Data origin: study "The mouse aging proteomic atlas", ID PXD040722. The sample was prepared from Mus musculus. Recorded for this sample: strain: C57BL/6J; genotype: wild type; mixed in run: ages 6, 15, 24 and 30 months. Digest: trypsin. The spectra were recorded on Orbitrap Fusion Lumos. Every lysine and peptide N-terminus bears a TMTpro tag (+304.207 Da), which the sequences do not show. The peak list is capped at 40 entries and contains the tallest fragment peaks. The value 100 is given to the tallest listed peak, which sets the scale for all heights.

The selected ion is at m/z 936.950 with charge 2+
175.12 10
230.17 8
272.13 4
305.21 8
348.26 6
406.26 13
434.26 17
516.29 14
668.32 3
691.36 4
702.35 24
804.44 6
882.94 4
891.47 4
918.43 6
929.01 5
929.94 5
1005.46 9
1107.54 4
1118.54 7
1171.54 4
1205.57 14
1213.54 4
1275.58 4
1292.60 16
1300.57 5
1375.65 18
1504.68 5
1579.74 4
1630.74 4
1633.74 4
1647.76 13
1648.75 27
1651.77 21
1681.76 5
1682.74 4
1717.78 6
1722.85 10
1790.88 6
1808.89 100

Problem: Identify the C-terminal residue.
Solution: The residue is arginine (R).

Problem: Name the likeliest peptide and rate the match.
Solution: EM(ox)SSLSSEGEVQNR
Match confidence: 0.99
Could also be: none

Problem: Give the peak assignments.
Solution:
702.35	y6
1375.65	y13-CH4SO
434.26	b1
1292.60	y12
516.29	y4
1205.57	y11
406.26	a1
175.12	y1
1005.46	y9
305.21	cleaved tag
1118.54	y10
918.43	y8
804.44	b5-CH4SO
1681.76	b13-NH3
891.47	b6-CH4SO
1107.54	b8-CH4SO
272.13	y2-NH3
1275.58	y12-NH3
1171.54	b8
668.32	b3

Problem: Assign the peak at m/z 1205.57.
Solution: That's y11 at m/z 1205.57, in other words the last 11 residues (SLSSEGEVQNR), charge 1+.

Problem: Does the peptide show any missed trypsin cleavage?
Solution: No site was missed.

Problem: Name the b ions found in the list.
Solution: b1, b3 and b8.

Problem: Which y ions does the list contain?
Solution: y1, y4, y6, y8, y9, y10, y11 and y12.